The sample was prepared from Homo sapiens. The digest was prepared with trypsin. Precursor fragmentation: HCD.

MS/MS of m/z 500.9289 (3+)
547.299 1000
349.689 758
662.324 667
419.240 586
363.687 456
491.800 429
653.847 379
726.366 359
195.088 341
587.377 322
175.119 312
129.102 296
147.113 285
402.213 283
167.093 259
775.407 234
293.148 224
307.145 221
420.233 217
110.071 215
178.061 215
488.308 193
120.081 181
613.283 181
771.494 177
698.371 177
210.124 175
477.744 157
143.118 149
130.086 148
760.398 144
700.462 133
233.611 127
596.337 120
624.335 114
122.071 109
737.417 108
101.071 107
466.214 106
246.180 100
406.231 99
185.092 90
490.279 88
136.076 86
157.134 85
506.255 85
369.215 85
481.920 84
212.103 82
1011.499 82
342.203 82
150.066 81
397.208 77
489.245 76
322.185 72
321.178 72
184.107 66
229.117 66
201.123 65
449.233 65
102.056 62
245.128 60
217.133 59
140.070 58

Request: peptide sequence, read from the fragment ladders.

Precursor m/z = 500.9289, charge = 3+, neutral mass = 1499.765 Da.

Reading the y ions from the C-terminus, with water plus a proton (19.018) as the start:
y1 175.119: +156.101 = R
y2 322.185: +147.066 = F
y3 419.240: +97.055 = P
y4 490.279: +71.039 = A
y5 547.299: +57.020 = G
y6 662.324: +115.025 = D
y7 775.407: +113.083 = L/I
Final y -> MH+: 725.37 = residues not identified by this step

b-ion ladder, read starting at the N-terminus, from a single proton (1.007):
b2 195.088: +194.081 = possibly G + H
b4 466.214: +271.126 = possibly D + R
b5 613.283: +147.069 = F
b6 726.366: +113.083 = L/I
b? 1011.499: +285.133 = possibly E + R, or V + W

Sequence with mass gaps: (194.081 Da)(271.126 Da)FLLDGAPFR. Mass does not tell L from I, so L stands for either.

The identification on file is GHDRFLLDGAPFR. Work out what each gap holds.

- GH: calculated 194.080, observed 194.081
- DR: calculated 271.128, observed 271.126
Its calculated mass is 1499.763 Da, and the precursor gives 1499.765.

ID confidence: secure
Assignments:
y5 547.299
y6 662.324
y3 419.240
b6 2+ 363.687
y11 2+ 653.847
b6 726.366
b2 195.088
y1 175.119
y3-NH3 402.213
a2 167.093
y7 775.407
b5 2+ 307.145
b7 2+ 420.233
imm. H 110.071
imm. F 120.081
b5 613.283
a6 698.371
y3 2+ 210.124
b8 2+ 477.744
b4 2+ 233.611
y10 2+ 596.337
b4 466.214
y4 490.279
b9 2+ 506.255
y12 3+ 481.920
b9 1011.499
internal-LLD 342.203
y2 322.185
internal-LD 229.117
internal-LD-CO 201.123
internal-PF 245.128
internal-PF-CO 217.133